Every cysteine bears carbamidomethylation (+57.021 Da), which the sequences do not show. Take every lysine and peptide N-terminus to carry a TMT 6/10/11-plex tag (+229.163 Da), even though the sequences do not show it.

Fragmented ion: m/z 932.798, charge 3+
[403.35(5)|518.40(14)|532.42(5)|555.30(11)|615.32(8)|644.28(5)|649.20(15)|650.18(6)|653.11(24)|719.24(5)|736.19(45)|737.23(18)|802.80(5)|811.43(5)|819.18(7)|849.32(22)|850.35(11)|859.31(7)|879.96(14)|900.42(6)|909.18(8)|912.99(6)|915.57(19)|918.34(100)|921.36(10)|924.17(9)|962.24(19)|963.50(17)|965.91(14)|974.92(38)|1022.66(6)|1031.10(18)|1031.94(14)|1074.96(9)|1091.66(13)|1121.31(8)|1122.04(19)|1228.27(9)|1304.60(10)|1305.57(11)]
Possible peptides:
- ELSQM[+15.9949]QTQISETNVILSMDNNR, 90%
PTMs: oxidation on M5
Monoisotopic mass: 2795.3632 Da
Backbone bonds with an ion: 8 of 21
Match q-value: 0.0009
Specificity: one end was not made by the enzyme
Assignments: 918.34 y16 2+ or b14 2+, 736.19 y6, 974.92 b15 2+, 849.32 y7, 962.24 y8 or b6, 737.23 y6 M+1, 1031.10 b16 2+, 649.20 y5, 518.40 y4, 850.35 y7 M+1, 1304.60 b9, 1074.96 b17 2+, 650.18 y5 M+1, 811.43 b12 2+, 719.24 y6-NH3, 403.35 y3, 532.42 b7 2+

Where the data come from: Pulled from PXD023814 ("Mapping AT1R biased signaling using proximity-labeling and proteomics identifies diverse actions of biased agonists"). The analysed material came from Homo sapiens. Sample details: material: cells (streptavidin-enriched proximity-labeled proteins); genotype: doxycycline-inducible AT1R-APEX overexpression; extract: biotin-streptavidin enrichment; method: TMT multiplexed labeling, Orbitrap. Enzyme used for proteolysis: trypsin. Note that fragmentation was by CID. Low-resolution MS/MS; allow 0.5 m/z on fragment masses.